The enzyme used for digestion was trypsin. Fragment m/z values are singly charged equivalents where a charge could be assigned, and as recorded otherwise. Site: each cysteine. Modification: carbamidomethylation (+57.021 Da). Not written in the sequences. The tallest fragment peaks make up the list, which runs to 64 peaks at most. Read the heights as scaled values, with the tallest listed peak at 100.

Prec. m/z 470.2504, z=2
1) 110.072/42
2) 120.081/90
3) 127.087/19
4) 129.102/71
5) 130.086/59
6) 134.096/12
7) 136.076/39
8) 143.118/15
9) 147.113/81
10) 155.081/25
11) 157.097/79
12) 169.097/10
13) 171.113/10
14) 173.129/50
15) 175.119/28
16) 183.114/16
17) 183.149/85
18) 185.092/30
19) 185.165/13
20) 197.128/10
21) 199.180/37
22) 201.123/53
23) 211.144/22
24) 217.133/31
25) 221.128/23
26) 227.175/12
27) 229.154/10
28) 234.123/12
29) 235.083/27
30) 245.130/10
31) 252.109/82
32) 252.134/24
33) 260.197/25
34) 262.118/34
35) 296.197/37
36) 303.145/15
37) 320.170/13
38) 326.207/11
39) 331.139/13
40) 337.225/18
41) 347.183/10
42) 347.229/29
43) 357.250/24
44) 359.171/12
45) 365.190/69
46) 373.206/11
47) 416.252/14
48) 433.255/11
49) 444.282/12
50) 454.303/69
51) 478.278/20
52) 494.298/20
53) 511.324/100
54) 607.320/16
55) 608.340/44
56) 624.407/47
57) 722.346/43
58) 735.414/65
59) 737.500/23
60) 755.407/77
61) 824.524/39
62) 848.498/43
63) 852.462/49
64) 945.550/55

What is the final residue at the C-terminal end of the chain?
Lysine, symbol K.

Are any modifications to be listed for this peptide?
No, none to report.

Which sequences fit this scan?
SPFNFSLK (secure)

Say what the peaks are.
120.08 imm(F) | 147.11 y1 | 157.10 a2 | 755.41 y6 | 129.10 y1-18 | 130.09 y1-17 | 852.46 y7 | 608.34 y5 | 185.09 b2 | 347.23 y3 | 260.20 y2 | 494.30 y4 | 359.17 int. PFN

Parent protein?
MDS1 and EVI1 complex locus protein EVI1-A isoform X1 (LOC118271795, A0A9R0EUC3, Spodoptera frugiperda), residues 632 to 639 (shared; other genes: 2).

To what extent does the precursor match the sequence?
Calculation gives m/z 470.2504, hence an error of +0.1 ppm.

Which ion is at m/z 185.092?
m/z 185.092 represents b2, namely the first 2 residues (SP), charge 1+.

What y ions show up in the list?
y1, y2, y3, y4, y5, y6 and y7.